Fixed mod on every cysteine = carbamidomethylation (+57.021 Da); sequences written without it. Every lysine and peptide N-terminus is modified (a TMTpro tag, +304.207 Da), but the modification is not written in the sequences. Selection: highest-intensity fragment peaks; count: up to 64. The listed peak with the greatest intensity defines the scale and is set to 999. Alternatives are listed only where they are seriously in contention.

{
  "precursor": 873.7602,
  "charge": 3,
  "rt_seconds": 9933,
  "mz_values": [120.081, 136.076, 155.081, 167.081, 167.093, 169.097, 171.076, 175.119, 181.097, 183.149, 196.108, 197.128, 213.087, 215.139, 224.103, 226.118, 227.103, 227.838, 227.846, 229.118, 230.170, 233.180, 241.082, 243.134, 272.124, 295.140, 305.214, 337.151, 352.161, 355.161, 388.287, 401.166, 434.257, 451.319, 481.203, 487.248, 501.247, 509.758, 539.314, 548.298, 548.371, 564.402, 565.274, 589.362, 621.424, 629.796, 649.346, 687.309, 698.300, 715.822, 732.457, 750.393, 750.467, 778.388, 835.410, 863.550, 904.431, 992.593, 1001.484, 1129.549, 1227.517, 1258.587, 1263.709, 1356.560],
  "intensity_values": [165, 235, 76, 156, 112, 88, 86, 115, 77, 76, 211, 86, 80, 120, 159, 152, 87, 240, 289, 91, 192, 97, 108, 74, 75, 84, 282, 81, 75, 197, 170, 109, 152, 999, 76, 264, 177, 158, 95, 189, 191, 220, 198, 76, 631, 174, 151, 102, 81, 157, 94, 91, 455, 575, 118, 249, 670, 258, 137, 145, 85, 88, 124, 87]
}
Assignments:
* 451.319 = y1
* 564.402 = y2
* 621.424 = y3
* 750.467 = y4
* 863.550 = y5
* 992.593 = y6
* 1263.709 = y9
* 434.257 = b1
* 548.298 = b2
* 649.346 = b3
* 778.388 = b4
* 835.410 = b5
* 1227.517 = b8
* 1356.560 = b9
* 732.457 = y4-H2O
* 904.431 = b6-H3PO4
* 1001.484 = b7-H3PO4
* 1129.549 = b8-H3PO4
* 1258.587 = b9-H3PO4
* 750.393 = a4
* 215.139 = int. EL-CO
* 226.118 = int. PQ
* 229.118 = int. VE
* 243.134 = int. EL
* 272.124 = int. DGV
* 337.151 = int. PQE-H2O
* 355.161 = int. PQE
* 401.166 = int. EDGV
* 305.214 = intact tag
Suggested sequence: ENTEGS[Phospho]PQEDGVELEGLK - 99%
Chemical formula: C95[13C]14H178N23[15N]4O44P
Error: -0.8 ppm
Bonds covered: 13 of 17
Observed mass: 2618.259 Da
Cleavage: one end was not made by the enzyme

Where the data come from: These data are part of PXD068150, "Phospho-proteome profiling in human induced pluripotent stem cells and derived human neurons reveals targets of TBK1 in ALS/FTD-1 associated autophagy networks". Derived from Homo sapiens. Conditions of this sample: method: TMTpro 18-plex, Orbitrap HCD MS2. Enzyme used for proteolysis: trypsin. These are HCD spectra.